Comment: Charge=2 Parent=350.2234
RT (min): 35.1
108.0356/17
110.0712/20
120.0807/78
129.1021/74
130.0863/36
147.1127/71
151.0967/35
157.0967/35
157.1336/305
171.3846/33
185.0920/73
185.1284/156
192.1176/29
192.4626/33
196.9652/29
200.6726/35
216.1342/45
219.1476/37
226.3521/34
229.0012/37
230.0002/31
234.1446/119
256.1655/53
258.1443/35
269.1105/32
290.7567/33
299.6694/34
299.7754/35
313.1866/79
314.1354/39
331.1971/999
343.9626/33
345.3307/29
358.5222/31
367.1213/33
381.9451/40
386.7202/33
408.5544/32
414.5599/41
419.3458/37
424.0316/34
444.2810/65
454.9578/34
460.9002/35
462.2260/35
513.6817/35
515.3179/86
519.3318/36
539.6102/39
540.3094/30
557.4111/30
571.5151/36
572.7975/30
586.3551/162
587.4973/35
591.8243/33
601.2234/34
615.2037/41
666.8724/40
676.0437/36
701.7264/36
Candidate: LAAIPSK, probability 0.99
Chemical formula: C32H58N8O9 | Calculated mass: 698.4327 Da | Mass error: -0.6 ppm | Protein match: Ornithine aminotransferase (CHLRE_11g474800v5, A8JFR4) | Residues: 365-371 | Species: Chlamydomonas reinhardtii | Observed mass: 698.432 Da
What each peak is:
y1-H2O	129.1021
y1-NH3	130.0863
y1	147.1127
internal PS-CO	157.0967
a2	157.1336
internal PS	185.0920
b2	185.1284
y2-H2O	216.1342
y2	234.1446
b3	256.1655
y3-H2O	313.1866
y3	331.1971
y4	444.2810
y5	515.3179
y6	586.3551

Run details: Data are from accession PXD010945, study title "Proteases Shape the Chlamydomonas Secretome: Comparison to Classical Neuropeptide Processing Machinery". Sample organism: Chlamydomonas reinhardtii. The sample: material: soluble secretome of mating gametes; extract: SDS-PAGE gel slice, tryptic digest. The protein sample was treated with trypsin for digestion. Instrument for these spectra: Orbitrap Fusion.